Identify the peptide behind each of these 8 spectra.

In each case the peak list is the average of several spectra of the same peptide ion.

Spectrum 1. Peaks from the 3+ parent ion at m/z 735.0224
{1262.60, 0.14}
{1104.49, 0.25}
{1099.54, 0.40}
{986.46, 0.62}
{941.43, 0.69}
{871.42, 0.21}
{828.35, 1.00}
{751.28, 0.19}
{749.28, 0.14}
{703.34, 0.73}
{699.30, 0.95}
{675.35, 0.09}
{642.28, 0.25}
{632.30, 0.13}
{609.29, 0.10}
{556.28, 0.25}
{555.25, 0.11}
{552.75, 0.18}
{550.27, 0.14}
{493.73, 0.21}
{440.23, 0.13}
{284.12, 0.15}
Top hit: RDGLNFPADIYLEGSDQHR (99%)
Modified residues: none | Chemical formula: C95H143N29O32 | Monoisotopic mass: 2202.0454 Da
Assignments: 284.12 [internal PAD] | 440.23 [y3] | 493.73 [b9++] | 550.27 [b10++] | 552.75 [y9++] | 555.25 [y4] | 556.28 [b5] | 609.29 [y10++] | 642.28 [y5] | 675.35 [a6] | 699.30 [y6] | 703.34 [b6] | 828.35 [y7] | 871.42 [b8] | 941.43 [y8] | 986.46 [b9] | 1099.54 [b10] | 1104.49 [y9] | 1262.60 [b11]

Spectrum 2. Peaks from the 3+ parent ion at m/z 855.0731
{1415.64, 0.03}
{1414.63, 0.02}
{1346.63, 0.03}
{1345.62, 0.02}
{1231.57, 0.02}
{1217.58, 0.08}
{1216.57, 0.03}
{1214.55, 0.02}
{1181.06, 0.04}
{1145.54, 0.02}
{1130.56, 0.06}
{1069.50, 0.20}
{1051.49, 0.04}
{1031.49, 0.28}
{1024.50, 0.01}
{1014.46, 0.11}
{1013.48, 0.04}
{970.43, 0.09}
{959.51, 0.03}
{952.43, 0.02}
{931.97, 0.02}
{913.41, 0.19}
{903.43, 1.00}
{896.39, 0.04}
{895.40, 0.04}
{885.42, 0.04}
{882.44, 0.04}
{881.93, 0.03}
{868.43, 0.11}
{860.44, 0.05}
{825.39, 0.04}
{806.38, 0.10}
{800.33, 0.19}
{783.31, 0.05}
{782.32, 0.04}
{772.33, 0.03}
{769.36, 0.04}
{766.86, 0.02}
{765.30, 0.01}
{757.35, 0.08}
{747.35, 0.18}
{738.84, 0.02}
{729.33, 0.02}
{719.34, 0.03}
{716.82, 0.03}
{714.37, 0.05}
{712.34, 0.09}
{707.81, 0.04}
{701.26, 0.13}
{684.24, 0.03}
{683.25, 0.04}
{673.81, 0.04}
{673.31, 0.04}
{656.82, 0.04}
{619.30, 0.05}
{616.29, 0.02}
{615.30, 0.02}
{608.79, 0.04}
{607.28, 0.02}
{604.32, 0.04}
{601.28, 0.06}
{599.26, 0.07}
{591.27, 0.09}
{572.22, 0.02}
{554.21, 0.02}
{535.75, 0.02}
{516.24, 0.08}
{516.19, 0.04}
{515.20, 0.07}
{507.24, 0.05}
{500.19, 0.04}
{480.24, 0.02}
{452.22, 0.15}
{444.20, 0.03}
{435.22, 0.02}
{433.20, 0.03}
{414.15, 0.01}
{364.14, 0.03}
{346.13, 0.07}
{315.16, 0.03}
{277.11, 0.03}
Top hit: SNPDTGEVIGVFESVQ(deam)PSDTDLGAK (99%)
Modified residues: deamidation on Q16 | Chemical formula: C109H171N27O44 | Monoisotopic mass: 2562.1973 Da
Assignments: 277.11 [internal FE] | 346.13 [internal FES-H2O] | 364.14 [internal FES] | 414.15 [b4] | 433.20 [internal GVFE] | 452.22 [y9++] | 500.19 [internal PDTGE] | 515.20 [b5] | 516.19 [internal PSDTD] | 554.21 [b6-H2O] | 572.22 [b6] | 599.26 [internal PDTGEV] | 601.28 [y12-NH3++] | 604.32 [y6] | 683.25 [b7-H2O] | 684.24 [b7-NH3] | 701.26 [b7] | 719.34 [y7] | 738.84 [y14-H2O++] | 772.33 [a8] | 782.32 [b8-H2O] | 783.31 [b8-NH3] | 800.33 [b8] | 806.38 [y8] | 882.44 [y17++] | 885.42 [y9-H2O] | 895.40 [b9-H2O] | 896.39 [b9-NH3] | 903.43 [y9] | 913.41 [b9] | 931.97 [y18++] | 952.43 [b10-H2O] | 970.43 [b10] | 1014.46 [y10-H2O] | 1051.49 [b11-H2O] | 1069.50 [b11] | 1216.57 [b12] | 1345.62 [b13] | 1346.63 [b13 isotope] | 1414.63 [b14-H2O] | 1415.64 [b14-NH3]

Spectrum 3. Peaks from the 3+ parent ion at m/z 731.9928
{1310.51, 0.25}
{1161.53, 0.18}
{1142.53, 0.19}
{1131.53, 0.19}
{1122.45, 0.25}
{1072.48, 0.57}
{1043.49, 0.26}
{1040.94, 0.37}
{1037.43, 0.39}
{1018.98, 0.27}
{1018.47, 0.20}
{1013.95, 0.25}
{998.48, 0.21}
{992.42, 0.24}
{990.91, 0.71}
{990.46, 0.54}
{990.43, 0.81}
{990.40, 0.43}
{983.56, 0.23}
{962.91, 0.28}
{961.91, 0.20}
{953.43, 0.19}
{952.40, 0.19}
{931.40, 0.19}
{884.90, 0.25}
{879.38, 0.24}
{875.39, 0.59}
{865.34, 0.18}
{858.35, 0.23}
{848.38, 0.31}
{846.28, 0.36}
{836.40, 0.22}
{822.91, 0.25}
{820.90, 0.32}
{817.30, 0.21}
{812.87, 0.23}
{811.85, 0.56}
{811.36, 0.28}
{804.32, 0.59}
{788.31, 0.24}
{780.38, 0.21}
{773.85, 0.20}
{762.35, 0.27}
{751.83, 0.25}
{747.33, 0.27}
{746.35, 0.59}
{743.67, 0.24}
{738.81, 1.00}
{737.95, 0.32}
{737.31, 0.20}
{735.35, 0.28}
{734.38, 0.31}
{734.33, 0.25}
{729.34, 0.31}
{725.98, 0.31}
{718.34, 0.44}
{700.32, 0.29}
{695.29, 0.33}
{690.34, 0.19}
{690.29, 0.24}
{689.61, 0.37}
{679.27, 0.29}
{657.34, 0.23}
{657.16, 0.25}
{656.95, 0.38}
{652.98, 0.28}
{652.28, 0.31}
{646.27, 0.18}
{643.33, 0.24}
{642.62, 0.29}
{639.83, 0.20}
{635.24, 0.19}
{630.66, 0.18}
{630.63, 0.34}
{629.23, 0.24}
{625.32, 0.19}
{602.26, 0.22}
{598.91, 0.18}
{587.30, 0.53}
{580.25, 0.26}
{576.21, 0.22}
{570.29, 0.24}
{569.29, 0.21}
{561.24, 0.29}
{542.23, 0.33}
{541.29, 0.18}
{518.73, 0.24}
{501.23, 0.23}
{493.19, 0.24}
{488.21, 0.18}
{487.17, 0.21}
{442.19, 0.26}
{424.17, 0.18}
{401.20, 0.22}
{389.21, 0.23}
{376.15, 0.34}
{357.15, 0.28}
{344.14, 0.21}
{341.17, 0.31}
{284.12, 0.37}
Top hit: TAVESVMPADASC(cam)EDIEVDR (90%)
Modified residues: carbamidomethylation on C13 | Chemical formula: C88H144N24O37S2 | Monoisotopic mass: 2192.9566 Da
Assignments: 284.12 [internal PAD] | 344.14 [internal EVD] | 389.21 [y3] | 401.20 [b4] | 442.19 [internal PADAS] | 488.21 [b5] | 501.23 [y4-NH3] | 569.29 [b6-H2O] | 587.30 [b6] | 646.27 [y11-NH3++] | 690.29 [y12++] | 690.34 [a7] | 700.32 [b7-H2O] | 718.34 [b7] | 725.98 [prec-H2O+++] | 729.34 [y6-NH3] | 738.81 [y13++] | 746.35 [y6] | 804.32 [y14++] | 858.35 [y7-NH3] | 875.39 [y7] | 961.91 [y17++] | 1072.48 [b11] | 1122.45 [y9]

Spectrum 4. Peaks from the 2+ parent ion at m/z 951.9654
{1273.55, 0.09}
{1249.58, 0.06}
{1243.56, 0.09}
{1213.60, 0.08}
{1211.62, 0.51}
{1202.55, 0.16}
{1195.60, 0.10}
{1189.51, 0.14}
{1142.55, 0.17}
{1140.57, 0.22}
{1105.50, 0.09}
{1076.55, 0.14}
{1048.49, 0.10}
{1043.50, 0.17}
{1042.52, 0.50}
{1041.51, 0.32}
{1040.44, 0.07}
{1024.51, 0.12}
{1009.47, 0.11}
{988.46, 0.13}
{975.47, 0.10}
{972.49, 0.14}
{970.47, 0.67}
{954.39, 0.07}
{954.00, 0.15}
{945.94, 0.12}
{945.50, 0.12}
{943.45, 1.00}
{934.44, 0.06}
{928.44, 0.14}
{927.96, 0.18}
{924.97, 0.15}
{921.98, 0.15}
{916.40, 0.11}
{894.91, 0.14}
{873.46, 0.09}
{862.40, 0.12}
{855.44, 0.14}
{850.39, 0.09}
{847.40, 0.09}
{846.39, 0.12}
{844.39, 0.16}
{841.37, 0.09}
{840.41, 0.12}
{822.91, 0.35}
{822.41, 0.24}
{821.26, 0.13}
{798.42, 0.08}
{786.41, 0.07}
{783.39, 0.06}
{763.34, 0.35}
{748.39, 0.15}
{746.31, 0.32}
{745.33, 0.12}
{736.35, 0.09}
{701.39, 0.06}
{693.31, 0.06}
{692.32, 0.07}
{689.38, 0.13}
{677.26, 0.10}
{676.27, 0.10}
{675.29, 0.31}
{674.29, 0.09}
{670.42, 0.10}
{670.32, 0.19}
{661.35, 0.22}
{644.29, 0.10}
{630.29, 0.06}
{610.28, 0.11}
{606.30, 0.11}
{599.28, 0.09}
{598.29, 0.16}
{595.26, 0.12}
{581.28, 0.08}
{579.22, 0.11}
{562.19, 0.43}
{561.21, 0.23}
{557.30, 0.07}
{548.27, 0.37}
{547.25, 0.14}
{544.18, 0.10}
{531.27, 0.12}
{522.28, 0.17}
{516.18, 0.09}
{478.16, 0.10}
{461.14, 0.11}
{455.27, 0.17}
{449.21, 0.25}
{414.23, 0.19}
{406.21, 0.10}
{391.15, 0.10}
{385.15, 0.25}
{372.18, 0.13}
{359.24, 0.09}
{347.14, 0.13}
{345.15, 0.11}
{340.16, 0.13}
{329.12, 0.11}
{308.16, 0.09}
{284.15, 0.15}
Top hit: QMSMTLAVADGHLVNMGK (99%)
Modified residues: none | Chemical formula: C79H135N23O25S3 | Monoisotopic mass: 1901.9162 Da
Assignments: 308.16 [internal GHL] | 329.12 [b3-H2O] | 347.14 [b3] | 449.21 [y4] | 461.14 [b4-NH3] | 478.16 [b4] | 531.27 [y5-NH3] | 548.27 [y5] | 561.21 [b5-H2O] | 562.19 [b5-NH3] | 579.22 [b5] | 606.30 [y12++] | 661.35 [y6] | 674.29 [b6-H2O] | 675.29 [b6-NH3] | 692.32 [b6] | 745.33 [b7-H2O] | 746.31 [b7-NH3] | 763.34 [b7] | 798.42 [y7] | 822.41 [y16++] | 822.91 [y16++ isotope] | 841.37 [b16-H2O++] | 844.39 [b8-H2O] | 850.39 [b16++] | 855.44 [y8] | 862.40 [b8] | 916.40 [b9-NH3] | 943.45 [prec-NH3++] | 970.47 [y9] | 1024.51 [y10-NH3] | 1041.51 [y10] | 1048.49 [b10] | 1105.50 [b11] | 1140.57 [y11] | 1211.62 [y12]

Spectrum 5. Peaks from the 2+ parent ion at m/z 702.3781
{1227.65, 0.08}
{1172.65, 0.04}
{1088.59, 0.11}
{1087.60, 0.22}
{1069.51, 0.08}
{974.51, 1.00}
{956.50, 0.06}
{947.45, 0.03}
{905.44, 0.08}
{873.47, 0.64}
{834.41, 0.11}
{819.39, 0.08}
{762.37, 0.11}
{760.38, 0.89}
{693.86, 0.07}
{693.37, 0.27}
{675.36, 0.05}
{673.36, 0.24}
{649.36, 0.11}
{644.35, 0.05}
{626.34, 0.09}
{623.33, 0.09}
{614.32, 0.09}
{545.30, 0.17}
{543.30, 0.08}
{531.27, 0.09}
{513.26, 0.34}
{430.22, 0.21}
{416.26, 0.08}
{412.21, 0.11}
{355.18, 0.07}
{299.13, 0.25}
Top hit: SASALTLSQEIQR (99%)
Modified residues: none | Chemical formula: C58H102N18O22 | Monoisotopic mass: 1402.7416 Da
Assignments: 299.13 [b4-H2O] | 412.21 [b5-H2O] | 416.26 [y3] | 430.22 [b5] | 513.26 [b6-H2O] | 531.27 [b6] | 545.30 [y4] | 614.32 [y11-H2O++] | 623.33 [y11++] | 626.34 [b7-H2O] | 644.35 [b7] | 673.36 [y5] | 693.37 [prec-H2O++] | 693.86 [prec-NH3++] | 760.38 [y6] | 873.47 [y7] | 956.50 [y8-H2O] | 974.51 [y8] | 1087.60 [y9] | 1088.59 [y9 isotope] | 1227.65 [y11-H2O]

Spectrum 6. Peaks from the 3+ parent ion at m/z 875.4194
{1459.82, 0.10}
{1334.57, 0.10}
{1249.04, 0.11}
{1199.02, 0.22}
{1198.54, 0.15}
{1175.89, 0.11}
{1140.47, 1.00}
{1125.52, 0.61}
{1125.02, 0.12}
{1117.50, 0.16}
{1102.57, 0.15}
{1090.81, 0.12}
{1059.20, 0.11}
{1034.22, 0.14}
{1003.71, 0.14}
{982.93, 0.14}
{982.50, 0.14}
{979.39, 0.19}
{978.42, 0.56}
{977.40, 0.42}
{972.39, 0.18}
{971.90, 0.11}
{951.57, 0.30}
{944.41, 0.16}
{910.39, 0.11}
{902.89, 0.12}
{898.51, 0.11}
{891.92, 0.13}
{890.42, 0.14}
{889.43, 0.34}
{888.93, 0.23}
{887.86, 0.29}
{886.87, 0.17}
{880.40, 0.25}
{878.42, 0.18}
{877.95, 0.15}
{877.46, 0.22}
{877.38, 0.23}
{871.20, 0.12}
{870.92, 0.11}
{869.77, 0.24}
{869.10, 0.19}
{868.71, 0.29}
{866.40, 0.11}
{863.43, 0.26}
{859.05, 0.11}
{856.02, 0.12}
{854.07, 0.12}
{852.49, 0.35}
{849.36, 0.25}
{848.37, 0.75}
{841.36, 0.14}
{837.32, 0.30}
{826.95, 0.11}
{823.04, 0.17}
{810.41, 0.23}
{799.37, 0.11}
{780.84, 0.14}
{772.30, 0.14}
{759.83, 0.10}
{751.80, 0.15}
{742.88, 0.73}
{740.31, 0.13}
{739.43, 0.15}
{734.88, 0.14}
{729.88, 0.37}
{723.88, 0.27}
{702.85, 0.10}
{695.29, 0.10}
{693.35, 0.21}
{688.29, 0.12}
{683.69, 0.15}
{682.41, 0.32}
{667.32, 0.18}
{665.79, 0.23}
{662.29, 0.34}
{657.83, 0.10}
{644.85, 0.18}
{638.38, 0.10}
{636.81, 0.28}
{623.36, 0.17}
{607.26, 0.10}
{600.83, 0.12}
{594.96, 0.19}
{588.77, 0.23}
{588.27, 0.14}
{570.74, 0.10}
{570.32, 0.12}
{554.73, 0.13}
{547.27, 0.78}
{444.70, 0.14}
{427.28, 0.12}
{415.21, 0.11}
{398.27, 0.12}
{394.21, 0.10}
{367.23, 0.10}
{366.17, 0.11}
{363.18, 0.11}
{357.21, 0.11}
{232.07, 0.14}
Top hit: TKPLEIGIVN(deam)GM(ox)DVYEWDPSTDK (99%)
Modified residues: deamidation on N10 and oxidation on M12 | Chemical formula: C116H178N26O41S | Monoisotopic mass: 2623.2364 Da
Assignments: 363.18 [y3] | 547.27 [y5] | 570.74 [y9++] | 623.36 [internal PLEIGI] | 662.29 [y6] | 682.41 [b6] | 693.35 [b13++] | 739.43 [b7] | 742.88 [b14++] | 837.32 [y14++] | 848.37 [y7] | 849.36 [y7 isotope] | 852.49 [b8] | 854.07 [prec-CH4SO+++] | 880.40 [b16-NH3++] | 886.87 [y15++] | 888.93 [b16++] | 889.43 [b16++ isotope] | 951.57 [b9] | 971.90 [y17++] | 972.39 [y17++ isotope] | 977.40 [y8] | 1140.47 [y9]

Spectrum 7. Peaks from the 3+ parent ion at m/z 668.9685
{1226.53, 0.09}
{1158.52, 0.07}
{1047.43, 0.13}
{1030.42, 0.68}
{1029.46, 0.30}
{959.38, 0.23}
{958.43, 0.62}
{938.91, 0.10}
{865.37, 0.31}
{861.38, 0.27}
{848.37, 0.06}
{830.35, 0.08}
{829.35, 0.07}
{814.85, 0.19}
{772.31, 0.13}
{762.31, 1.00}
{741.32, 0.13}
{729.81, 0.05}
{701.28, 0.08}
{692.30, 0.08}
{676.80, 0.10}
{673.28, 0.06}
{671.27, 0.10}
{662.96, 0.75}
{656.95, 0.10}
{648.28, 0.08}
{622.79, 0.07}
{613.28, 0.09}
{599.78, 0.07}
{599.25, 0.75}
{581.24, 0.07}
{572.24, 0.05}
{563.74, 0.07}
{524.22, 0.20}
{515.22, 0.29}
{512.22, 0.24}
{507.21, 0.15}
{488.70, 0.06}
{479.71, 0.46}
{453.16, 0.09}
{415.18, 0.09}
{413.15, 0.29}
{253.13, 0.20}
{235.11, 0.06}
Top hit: QFTFEGHEAPVYSVC(cam)PH (99%)
Modified residues: carbamidomethylation on C15 | Chemical formula: C91H125N23O27S | Monoisotopic mass: 2003.8836 Da
Assignments: 235.11 [y2-H2O] | 253.13 [y2] | 413.15 [y3] | 415.18 [b7-H2O++] | 453.16 [internal EGHE] | 488.70 [b8++] | 507.21 [b4-NH3] | 512.22 [y4] | 515.22 [b9-H2O++] | 524.22 [b9++] | 563.74 [b10-H2O++] | 581.24 [y5-H2O] | 599.25 [y5] | 613.28 [b11-H2O++] | 648.28 [y11++] | 662.96 [prec-H2O+++] | 676.80 [y12++] | 692.30 [b6-H2O] | 741.32 [y13++] | 762.31 [y6] | 814.85 [y14++] | 829.35 [b7-H2O] | 861.38 [y7] | 865.37 [y15++] | 938.91 [y16++] | 958.43 [y8] | 959.38 [b8-NH3] | 1029.46 [y9] | 1030.42 [b9-NH3] | 1047.43 [b9] | 1158.52 [y10] | 1226.53 [b11-NH3]

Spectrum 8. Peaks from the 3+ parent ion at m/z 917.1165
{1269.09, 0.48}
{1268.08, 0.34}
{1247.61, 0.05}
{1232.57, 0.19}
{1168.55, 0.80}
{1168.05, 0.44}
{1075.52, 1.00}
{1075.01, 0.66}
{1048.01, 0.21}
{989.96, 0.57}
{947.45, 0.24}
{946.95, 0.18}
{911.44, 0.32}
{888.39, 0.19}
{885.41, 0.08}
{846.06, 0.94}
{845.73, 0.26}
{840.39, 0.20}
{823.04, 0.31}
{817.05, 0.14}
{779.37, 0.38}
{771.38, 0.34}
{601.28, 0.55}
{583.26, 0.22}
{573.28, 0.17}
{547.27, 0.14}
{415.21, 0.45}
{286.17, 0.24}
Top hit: TLAEN(deam)AGLSAMEIISSLYAEHASGNAK (90%)
Modified residues: deamidation on N5 | Chemical formula: C117H189N31O43S | Monoisotopic mass: 2748.3276 Da
Assignments: 286.17 [b3] | 415.21 [b4] | 547.27 [y6] | 573.28 [a6] | 583.26 [b6-H2O] | 601.28 [b6] | 771.38 [b8] | 840.39 [b9-H2O] | 845.73 [y25+++] | 911.44 [prec-NH3+++] | 989.96 [y19++] | 1075.01 [y21++] | 1075.52 [y21++ isotope] | 1168.05 [y23++] | 1168.55 [y23++ isotope] | 1232.57 [y24++] | 1247.61 [y12] | 1268.08 [y25++]

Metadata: Derived from Zea mays. Fragmentation | CID.